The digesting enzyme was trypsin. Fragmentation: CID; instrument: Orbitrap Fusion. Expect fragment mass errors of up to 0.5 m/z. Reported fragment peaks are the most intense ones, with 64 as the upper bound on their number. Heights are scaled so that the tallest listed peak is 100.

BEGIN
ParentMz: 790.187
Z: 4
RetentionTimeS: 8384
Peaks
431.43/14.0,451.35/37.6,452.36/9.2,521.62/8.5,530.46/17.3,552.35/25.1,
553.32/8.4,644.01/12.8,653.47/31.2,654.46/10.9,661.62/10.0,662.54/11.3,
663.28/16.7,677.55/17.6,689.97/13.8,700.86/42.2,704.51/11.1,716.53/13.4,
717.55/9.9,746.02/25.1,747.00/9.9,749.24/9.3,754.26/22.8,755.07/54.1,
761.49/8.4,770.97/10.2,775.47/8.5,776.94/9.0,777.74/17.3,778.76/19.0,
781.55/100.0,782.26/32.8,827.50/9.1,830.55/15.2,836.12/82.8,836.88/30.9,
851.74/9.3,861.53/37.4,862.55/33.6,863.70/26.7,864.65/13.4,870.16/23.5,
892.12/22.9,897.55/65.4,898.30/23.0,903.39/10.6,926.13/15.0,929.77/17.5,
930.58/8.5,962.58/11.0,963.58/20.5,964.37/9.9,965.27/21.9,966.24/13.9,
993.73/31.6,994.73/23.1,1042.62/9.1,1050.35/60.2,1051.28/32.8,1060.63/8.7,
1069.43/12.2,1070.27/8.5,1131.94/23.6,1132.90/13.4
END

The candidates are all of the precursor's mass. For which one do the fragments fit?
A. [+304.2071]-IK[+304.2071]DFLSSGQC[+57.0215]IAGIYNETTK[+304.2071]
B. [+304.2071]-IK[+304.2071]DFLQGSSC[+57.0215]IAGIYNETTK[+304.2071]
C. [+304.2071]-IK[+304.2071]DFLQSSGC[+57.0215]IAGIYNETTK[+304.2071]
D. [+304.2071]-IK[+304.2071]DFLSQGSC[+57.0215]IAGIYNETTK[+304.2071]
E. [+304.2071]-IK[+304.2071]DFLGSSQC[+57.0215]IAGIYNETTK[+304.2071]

Candidate B. Matches among the b and y ions: 12 for A, 14 for B, 12 for C, 12 for D and 11 for E.

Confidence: 99%
Interpreted peaks: 451.35 y1, 452.36 y1 M+1, 530.46 y6^2, 552.35 y2, 553.32 y2 M+1, 653.47 y3, 654.46 y3 M+1, 677.55 b6^2, 782.26 y4, 929.77 b11^2, 965.27 b12^2, 993.73 b13^2, 1050.35 b14^2, 1131.94 b15^2